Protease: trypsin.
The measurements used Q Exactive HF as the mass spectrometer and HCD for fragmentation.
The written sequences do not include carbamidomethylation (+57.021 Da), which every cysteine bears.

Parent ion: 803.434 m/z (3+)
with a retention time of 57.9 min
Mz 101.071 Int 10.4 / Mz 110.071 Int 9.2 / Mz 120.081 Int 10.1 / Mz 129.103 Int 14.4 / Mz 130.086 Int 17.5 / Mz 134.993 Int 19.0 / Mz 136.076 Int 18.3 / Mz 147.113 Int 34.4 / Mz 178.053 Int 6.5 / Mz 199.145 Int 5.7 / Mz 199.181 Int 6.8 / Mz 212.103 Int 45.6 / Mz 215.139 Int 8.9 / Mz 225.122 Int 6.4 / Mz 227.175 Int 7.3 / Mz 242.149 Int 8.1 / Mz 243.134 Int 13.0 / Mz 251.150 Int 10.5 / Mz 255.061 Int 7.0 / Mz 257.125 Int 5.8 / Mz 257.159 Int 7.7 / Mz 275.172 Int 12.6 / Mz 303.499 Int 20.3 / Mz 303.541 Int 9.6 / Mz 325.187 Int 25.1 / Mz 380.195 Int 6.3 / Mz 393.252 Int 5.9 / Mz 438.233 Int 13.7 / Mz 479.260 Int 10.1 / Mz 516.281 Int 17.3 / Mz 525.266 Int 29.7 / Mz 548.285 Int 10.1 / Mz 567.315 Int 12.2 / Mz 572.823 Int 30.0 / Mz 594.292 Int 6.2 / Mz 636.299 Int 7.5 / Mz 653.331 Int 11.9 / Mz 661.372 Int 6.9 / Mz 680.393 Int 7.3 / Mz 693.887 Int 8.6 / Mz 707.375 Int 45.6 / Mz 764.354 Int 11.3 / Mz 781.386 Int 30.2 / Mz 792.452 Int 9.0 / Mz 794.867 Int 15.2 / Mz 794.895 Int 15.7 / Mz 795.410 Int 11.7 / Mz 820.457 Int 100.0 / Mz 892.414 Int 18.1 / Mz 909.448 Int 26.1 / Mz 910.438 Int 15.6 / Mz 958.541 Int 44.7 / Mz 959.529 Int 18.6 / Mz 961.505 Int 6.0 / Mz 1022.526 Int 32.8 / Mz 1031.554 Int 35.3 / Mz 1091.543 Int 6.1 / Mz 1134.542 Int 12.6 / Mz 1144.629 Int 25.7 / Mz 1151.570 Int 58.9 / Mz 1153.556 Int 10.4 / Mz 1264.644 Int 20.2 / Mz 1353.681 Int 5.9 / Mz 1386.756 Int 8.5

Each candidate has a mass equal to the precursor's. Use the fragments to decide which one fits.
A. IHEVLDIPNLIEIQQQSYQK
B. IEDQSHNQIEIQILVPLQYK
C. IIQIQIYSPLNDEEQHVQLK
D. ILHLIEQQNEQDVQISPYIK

Pick A, IHEVLDIPNLIEIQQQSYQK. Ion matches (b and y): 21 for A, 3 for B, 4 for C and 4 for D.

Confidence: high
Peak assignments:
147.113  y(1)
275.172  y(2)
438.233  y(3)
525.266  y(4)
653.331  y(5)
781.386  y(6)
909.448  y(7)
1022.526  y(8)
1151.570  y(9)
1264.644  y(10)
251.150  b(2)
380.195  b(3)
479.260  b(4)
707.375  b(6)
820.457  b(7)
1031.554  b(9)
516.281  b(9)++
1144.629  b(10)
572.823  b(10)++
1386.756  b(12)
693.887  b(12)++
129.103  y(1)-H2O
130.086  y(1)-NH3
257.159  y(2)-H2O
636.299  y(5)-NH3
764.354  y(6)-NH3
892.414  y(7)-NH3
1134.542  y(9)-NH3
199.181  internal LI-CO
212.103  internal PN
215.139  internal IE-CO
225.122  internal IE-H2O
227.175  internal LI
242.149  internal IQ
243.134  internal IE
257.125  internal QQ
325.187  internal IPN
567.315  internal PNLIE
101.071  imm. Q
110.071  imm. H
136.076  imm. Y